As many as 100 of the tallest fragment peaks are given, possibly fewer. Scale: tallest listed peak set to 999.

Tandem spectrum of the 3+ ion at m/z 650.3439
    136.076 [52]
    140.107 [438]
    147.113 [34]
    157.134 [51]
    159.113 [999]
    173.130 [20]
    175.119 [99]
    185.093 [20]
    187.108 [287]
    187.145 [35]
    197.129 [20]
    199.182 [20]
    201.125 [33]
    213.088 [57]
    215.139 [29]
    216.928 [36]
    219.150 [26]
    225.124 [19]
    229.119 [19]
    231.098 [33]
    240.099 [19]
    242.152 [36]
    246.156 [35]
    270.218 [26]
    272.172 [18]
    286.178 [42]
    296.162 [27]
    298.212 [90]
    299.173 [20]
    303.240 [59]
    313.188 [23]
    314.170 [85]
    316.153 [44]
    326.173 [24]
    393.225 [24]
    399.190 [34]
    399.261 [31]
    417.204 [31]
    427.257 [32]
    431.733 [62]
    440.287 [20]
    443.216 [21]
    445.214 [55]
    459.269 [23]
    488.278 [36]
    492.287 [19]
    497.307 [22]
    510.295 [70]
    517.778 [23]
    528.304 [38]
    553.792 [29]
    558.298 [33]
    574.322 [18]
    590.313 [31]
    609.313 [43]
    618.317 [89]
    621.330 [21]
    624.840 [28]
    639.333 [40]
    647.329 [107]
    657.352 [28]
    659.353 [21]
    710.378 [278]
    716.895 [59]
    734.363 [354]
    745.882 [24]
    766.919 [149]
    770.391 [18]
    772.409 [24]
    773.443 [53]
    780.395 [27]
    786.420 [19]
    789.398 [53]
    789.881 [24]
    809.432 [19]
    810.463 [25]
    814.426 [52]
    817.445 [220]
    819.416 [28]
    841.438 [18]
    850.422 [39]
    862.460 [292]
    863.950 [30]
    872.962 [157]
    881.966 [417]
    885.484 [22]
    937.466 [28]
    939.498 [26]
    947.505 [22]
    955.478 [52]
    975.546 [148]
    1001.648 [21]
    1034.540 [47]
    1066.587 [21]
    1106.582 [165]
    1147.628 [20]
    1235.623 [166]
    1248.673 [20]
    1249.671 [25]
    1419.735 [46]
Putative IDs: {"SVETLK(prop)EMIKSGMNVAR": "90%"}
Monoisotopic mass: 1948.0122 Da
Mass error: -1.2 ppm
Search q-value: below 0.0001
Protein match: Pyruvate kinase PKM (PKM, P14618)
Species: Homo sapiens
Measured neutral mass: 1948.010 Da
Explained peaks:
ion	m/z
a2	159.113
y1	175.119
b2	187.108
int(TL-CO)	187.145
int(TL-H2O)	197.129
int(VE-CO)	201.125
int(ET-H2O)	213.088
int(TL)	215.139
int(VE)	229.119
int(ET)	231.098
y2	246.156
int(LK(prop)-CO)	270.218
int(K(prop)E-CO)	286.178
int(K(prop)E-H2O)	296.162
int(LK(prop))	298.212
int(K(prop)E)	314.170
b3	316.153
b4-H2O	399.190
int(TLK(prop))	399.261
b4	417.204
int(LK(prop)E)	427.257
y8^2+	431.733
int(K(prop)EM)	445.214
y4	459.269
y9^2+	488.278
int(ETLK(prop))	528.304
y10^2+	553.792
int(LK(prop)EM)	558.298
y5	590.313
y11-H2O^2+	609.313
y11^2+	618.317
y6	647.329
y12^2+	710.378
y7	734.363
b13^2+	745.882
y13^2+	766.919
y14^2+	817.445
y8	862.460
y15-H2O^2+	872.962
y15^2+	881.966
y9	975.546
y10	1106.582
y11	1235.623
y12	1419.735

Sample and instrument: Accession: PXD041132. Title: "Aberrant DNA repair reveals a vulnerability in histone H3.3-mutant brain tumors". The sample originates from Homo sapiens. Sample conditions: strain: U2OS; material: cells (histone gel bands from total extract). Cleaved with trypsin. Precursors were fragmented using HCD; instrument: Q Exactive HF.